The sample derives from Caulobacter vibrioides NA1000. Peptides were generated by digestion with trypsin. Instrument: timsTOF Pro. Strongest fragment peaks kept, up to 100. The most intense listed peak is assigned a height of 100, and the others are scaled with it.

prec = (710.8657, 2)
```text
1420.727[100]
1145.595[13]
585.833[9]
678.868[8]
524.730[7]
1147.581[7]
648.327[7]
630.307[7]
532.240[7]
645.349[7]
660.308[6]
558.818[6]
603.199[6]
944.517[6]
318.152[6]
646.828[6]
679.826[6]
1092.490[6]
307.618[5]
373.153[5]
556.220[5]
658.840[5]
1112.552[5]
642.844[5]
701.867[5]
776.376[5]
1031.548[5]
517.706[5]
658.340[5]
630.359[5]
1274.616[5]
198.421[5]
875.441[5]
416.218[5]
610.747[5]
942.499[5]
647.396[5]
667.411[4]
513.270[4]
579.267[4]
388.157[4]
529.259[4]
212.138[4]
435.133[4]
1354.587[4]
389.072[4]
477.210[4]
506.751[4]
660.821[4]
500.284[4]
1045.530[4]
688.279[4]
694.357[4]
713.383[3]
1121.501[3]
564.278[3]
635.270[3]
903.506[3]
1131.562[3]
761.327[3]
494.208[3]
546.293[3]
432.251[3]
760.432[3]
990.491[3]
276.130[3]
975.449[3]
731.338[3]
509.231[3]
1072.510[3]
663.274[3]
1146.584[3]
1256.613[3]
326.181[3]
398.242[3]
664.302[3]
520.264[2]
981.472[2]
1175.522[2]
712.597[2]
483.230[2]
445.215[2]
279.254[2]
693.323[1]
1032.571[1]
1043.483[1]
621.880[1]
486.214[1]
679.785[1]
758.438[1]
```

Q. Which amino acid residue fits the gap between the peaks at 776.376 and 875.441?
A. The spacing comes out at 99.065. That corresponds to valine (V), residue mass 99.068.

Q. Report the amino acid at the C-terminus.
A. Lysine, K.

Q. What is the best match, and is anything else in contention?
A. M(ox)KNSWLVNADVK
Posterior probability: 99%

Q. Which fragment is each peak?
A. 1420.727 is precursor, 1145.595 is y10, 678.868 is precursor-CH4SO++, 645.349 is y6, 944.517 is y8, 373.153 is b3-NH3, 701.867 is precursor-H2O++, 776.376 is b6, 1031.548 is y9, 1274.616 is b11, 875.441 is b7, 579.267 is b10-H2O++, 529.259 is y5-NH3, 212.138 is b2-CH4SO, 477.210 is b4, 546.293 is y5, 432.251 is y4, 1256.613 is b11-H2O, 326.181 is b3-CH4SO, 1043.483 is b9-NH3, 758.438 is y7

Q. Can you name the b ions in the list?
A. b4, b6, b7 and b11.

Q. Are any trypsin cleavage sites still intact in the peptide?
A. No cut occurred after K2, so the count is 1.

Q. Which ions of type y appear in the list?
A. y4, y5, y6, y7, y8, y9 and y10.

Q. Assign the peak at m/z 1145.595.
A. The ion y10 gives the peak at m/z 1145.595; it corresponds to the last 10 residues (NSWLVNADVK), charge 1+.